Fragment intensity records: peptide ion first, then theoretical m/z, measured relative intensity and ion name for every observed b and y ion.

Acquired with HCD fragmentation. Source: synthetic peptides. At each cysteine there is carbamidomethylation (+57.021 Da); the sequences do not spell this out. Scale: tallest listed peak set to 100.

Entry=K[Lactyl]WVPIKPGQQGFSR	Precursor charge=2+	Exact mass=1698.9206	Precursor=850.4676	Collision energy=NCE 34
#mass/charge,Relative intensity (%),annotation
175.119,11,y1
387.203,36,b2
438.720,2,y8++
466.241,2,y4
486.271,20,b3
502.767,9,y9++
607.836,11,y11++
657.370,2,y12++
779.379,3,y7
876.432,62,y8
1004.527,13,y9
1117.611,5,y10
1214.664,100,y11
1313.732,13,y12
END

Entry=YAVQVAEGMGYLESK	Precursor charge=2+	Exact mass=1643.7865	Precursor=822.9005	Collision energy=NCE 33
#mass/charge,Relative intensity (%),annotation
147.113,100,y1
234.145,21,y2
235.108,86,b2
334.176,40,b3
363.187,27,y3
476.271,23,y4
696.356,22,y6
741.369,15,y14++
884.418,32,y8
1084.498,30,y10
1183.566,19,y11
END

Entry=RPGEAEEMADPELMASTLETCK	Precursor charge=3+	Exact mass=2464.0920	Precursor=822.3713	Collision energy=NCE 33
#mass/charge,Relative intensity (%),annotation
147.113,12,y1
254.161,6,b2
307.143,13,y2
408.191,19,y3
440.225,4,b4
450.698,4,b8++
486.216,9,b9++
537.234,14,y4
543.730,5,b10++
592.256,6,b11++
640.305,7,b6
650.318,7,y5
656.777,12,b12++
690.331,5,y12++
713.319,11,b13++
751.365,13,y6
769.348,19,b7
838.398,30,y7
900.388,12,b8
909.435,39,y8
971.425,17,b9
1040.475,26,y9
1086.452,100,b10
1153.559,9,y10
1312.547,25,b12
1379.655,12,y12
1425.631,5,b13
END